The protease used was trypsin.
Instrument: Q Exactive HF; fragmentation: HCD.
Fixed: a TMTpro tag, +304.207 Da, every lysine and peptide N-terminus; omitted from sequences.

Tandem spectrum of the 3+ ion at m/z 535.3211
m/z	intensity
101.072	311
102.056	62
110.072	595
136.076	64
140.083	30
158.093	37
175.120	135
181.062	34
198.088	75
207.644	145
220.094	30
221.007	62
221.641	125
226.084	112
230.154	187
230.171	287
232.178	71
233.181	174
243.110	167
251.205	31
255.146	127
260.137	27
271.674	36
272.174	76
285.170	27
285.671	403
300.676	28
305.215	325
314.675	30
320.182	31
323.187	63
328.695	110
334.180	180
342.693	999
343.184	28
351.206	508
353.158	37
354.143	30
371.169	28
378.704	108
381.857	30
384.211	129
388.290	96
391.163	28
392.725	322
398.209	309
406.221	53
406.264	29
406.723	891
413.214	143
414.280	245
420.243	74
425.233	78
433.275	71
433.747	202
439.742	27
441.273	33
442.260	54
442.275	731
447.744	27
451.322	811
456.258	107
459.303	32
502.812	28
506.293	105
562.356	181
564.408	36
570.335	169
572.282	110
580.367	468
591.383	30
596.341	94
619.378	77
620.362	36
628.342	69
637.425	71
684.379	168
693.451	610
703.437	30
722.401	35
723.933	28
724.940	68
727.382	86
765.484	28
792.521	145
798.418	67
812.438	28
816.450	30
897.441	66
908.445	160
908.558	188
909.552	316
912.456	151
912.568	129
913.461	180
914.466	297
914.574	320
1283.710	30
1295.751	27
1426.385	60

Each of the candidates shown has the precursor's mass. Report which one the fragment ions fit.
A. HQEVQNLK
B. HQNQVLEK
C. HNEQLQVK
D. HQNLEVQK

It is B, HQNQVLEK. Matches among the b and y ions: 6 for A, 13 for B, 4 for C and 7 for D.

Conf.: 99%
Explained peaks: b3++ at 342.693; b4++ at 406.723; y1 at 451.322; b1 at 442.275; y3 at 693.451; imm H at 110.072; y2 at 580.367; b2++ at 285.671; whole tag at 305.215; imm Q at 101.072; b4-NH3++ at 398.209; a1 at 414.280; y2-H2O at 562.356; b3-NH3++ at 334.180; b2 at 570.335; b3 at 684.379; QN internal at 243.110; y4 at 792.521; b1++ at 221.641; b5++ at 456.258; imm E at 102.056; QNQ internal at 371.169; b4 at 812.438; b5-NH3++ at 447.744